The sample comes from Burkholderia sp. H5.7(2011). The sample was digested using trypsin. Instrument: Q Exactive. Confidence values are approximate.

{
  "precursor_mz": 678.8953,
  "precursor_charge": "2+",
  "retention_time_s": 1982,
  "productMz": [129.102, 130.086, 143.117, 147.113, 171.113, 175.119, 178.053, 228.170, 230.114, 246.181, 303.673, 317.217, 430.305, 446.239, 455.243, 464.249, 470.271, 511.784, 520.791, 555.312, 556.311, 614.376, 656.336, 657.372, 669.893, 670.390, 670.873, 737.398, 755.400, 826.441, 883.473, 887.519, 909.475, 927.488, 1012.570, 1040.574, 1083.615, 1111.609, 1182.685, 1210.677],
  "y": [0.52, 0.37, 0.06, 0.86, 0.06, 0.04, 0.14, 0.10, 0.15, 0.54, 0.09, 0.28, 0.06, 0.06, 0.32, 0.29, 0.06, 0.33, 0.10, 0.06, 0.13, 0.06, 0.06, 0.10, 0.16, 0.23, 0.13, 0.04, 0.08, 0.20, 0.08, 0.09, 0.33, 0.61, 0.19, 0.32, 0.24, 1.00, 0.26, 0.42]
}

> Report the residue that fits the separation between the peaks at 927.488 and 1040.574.
The step is 113.086; leucine or isoleucine (L/I) has residue mass 113.084 and matches it.

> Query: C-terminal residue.
That is lysine (K).

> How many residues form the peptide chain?
13 residues long.

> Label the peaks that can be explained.
147.113: y1
246.181: y2
317.217: y3
430.305: y4
887.519: y9
614.376: y12 2+
470.271: b4
656.336: b6
755.400: b7
826.441: b8
927.488: b9
464.249: b9 2+
1040.574: b10
520.791: b10 2+
1111.609: b11
556.311: b11 2+
1210.677: b12
129.102: y1-H2O
130.086: y1-NH3
228.170: y2-H2O
737.398: b7-H2O
909.475: b9-H2O
455.243: b9-H2O 2+
511.784: b10-H2O 2+
1083.615: a11
1182.685: a12
669.893: p-H2O 2+
143.117: internal VA-CO
171.113: internal VA
670.390: p-H2O 2+ 13C

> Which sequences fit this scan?
1. EALRGEVATLAVK [99%]

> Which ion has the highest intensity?
The signal at m/z 1111.609 corresponds to b11, namely the first 11 residues (EALRGEVATLA), charge 1+.